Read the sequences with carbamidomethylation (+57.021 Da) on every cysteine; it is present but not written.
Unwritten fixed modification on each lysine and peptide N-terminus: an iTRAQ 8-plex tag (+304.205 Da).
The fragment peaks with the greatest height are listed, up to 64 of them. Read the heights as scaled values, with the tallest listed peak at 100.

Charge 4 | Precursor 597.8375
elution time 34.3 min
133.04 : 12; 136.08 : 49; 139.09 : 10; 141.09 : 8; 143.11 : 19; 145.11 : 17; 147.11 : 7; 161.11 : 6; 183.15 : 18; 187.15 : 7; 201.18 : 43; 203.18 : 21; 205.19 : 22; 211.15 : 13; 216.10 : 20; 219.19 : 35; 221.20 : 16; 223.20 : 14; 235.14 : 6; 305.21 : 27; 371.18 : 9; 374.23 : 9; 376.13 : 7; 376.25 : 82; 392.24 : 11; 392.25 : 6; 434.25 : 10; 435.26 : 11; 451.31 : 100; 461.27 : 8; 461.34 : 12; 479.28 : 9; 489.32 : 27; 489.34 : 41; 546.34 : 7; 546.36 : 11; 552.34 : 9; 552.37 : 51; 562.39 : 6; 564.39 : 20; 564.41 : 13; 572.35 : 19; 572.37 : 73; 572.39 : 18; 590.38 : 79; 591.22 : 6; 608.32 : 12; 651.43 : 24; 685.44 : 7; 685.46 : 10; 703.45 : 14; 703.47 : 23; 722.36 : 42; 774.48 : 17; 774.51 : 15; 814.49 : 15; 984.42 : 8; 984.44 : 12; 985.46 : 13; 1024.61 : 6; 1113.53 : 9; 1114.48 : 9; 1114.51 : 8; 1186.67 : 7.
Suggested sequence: AITIASQTNCPLYVTK
Match confidence: secure
Other candidates: none close
PTMs: only the fixed ones; Calculated mass: 2387.3344 Da; Share of listed intensity explained: 52%; Cleavages seen: 9 of 15; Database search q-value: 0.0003; Measured neutral mass: 2387.321 Da; Order not fixed by the main ion series: S6-L12
Peaks accounted for:
* 133.04 = imm C(cam)
* 136.08 = imm Y
* 216.10 = internal SQ
* 305.21 = intact tag
* 371.18 = internal CPL
* 376.13 = internal TNC
* 376.25 = b1
* 451.31 = y1
* 461.34 = a2
* 489.34 = b2
* 552.37 = y2
* 562.39 = a3
* 572.37 = b3-18
* 590.38 = b3
* 651.43 = y3
* 685.46 = b4-18
* 703.47 = b4
* 774.51 = b5
* 814.49 = y4
* 1186.67 = b9-18

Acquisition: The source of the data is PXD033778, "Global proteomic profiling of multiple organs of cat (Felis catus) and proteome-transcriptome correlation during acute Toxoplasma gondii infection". The sample originates from Felis catus. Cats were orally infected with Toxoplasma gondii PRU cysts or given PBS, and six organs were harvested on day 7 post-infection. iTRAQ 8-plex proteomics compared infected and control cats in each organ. Sample details: time: 7 days post-infection. The protein sample was treated with trypsin for digestion. The measurements were made on TripleTOF 5600.